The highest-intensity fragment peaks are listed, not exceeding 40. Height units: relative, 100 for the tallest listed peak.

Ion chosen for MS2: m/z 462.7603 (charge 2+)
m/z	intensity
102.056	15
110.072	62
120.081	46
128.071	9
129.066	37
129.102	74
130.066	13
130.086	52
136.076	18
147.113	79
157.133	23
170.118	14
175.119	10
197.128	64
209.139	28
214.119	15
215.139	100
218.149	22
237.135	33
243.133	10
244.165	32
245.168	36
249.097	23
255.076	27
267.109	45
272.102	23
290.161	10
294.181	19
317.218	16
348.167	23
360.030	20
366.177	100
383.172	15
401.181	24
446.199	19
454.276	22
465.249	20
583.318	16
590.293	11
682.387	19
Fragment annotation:
m/z 147.113: y1 +K
m/z 218.149: y2 +A
m/z 317.218: y3 +V
m/z 454.276: y4 +H
m/z 583.318: y5 +E
m/z 682.387: y6 +V
m/z 243.133: b2 +EI
m/z 129.102: y1-H2O
m/z 130.086: y1-NH3
m/z 590.293: b5-H2O
m/z 102.056: a1
m/z 215.139: a2
m/z 348.167: int. VEH-H2O
m/z 366.177: int. VEH
m/z 110.072: imm. H
Shortlist:
  EIVEHVAK, 0.99
Mods: none
Chemical formula: C41H69N11O13
Precursor mass error: -1.7 ppm

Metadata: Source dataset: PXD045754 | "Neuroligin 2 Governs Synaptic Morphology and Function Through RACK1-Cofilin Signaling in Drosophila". The biological material was derived from Drosophila melanogaster. Pull-down of protein complexes from Drosophila adult head lysates with GFP-Trap agarose or GST antibody plus Protein A/G agarose; trypsin digestion; LC-MS/MS on Q Exactive; searched against UniProt Drosophila proteins. Protein cleavage by trypsin. The instrument in this experiment was Q Exactive; ions were fragmented by HCD.